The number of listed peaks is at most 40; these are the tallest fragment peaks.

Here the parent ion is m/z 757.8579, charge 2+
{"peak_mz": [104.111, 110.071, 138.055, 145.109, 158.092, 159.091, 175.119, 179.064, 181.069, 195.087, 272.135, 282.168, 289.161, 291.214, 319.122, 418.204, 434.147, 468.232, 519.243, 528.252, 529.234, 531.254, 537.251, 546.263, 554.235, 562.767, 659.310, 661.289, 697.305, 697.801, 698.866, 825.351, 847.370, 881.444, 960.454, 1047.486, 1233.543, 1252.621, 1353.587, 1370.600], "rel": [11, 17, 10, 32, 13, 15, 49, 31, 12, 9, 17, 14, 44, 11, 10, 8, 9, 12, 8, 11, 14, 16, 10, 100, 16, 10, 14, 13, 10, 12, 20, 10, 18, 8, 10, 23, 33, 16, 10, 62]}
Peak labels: {"175.12": "y1 +R", "289.16": "y2 +N", "418.20": "y3 +E", "546.26": "y4 +Q", "661.29": "y5 +N[Deamidated]", "847.37": "y6 +W", "960.45": "y7 +L", "1047.49": "y8 +S", "1233.54": "y10 +GE", "282.17": "b1 +[iTRAQ4plex]-H", "468.23": "b3 +GE", "158.09": "y1-NH3", "272.14": "y2-NH3", "528.25": "y4-H2O", "529.23": "y4-NH3", "537.25": "b4-H2O", "110.07": "H immonium", "159.09": "W immonium", "145.11": "cleaved tag"}
Candidate sequences: {"[iTRAQ4plex]-HGESLWN[Deamidated]QENR": "secure, 99%"}
Modifications: an iTRAQ 4-plex tag on the N-terminus and deamidation on N7
Precursor error: -1.3 ppm
Matched intensity: 59%
Order not shown by the fragments: G2-E3

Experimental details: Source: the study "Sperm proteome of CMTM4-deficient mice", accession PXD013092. Source species: Mus musculus. Conditions of this sample: material: sperm; itraq mix: Cmtm4 knockout and wild type. Proteolytic enzyme: trypsin. Acquisition was done on Q Exactive.